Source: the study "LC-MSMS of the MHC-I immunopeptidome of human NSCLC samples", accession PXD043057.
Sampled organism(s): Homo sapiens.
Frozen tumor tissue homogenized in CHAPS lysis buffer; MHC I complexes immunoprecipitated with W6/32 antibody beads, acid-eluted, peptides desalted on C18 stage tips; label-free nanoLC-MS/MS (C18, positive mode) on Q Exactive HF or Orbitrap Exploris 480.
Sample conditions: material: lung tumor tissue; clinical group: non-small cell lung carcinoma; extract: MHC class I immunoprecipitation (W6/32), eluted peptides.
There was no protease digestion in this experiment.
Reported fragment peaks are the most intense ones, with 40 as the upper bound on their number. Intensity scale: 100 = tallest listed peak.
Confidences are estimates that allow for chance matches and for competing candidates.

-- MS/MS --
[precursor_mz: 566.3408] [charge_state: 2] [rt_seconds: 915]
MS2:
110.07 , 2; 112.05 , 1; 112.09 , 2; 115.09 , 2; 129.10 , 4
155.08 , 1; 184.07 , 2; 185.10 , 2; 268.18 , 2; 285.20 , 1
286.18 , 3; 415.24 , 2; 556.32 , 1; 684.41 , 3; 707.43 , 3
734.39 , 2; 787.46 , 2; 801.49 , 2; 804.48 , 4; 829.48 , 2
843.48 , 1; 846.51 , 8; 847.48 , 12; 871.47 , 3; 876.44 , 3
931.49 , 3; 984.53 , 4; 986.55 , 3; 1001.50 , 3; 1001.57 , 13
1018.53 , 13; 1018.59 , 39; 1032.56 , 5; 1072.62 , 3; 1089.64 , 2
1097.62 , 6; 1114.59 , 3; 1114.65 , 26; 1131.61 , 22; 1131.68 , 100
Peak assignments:
ion	m/z
Imm-R-NH3	112.09
b2-NH3	268.18
b2	285.20
y3	286.18
b6-NH3(2+)	415.24
y5	556.32
y6	684.41
b6-NH3	829.48
b6	846.51
y7	847.48
y8-NH3	986.55
precursor	1131.68
Top hit: KRYKNRPGL, probability 90%
Chemical formula: C50H86N18O12 | Cleavages seen: 4 of 8 | Precursor neutral mass: 1130.667 Da | Residues whose order the peaks leave open: K1-R2, N5-R6, P7-L9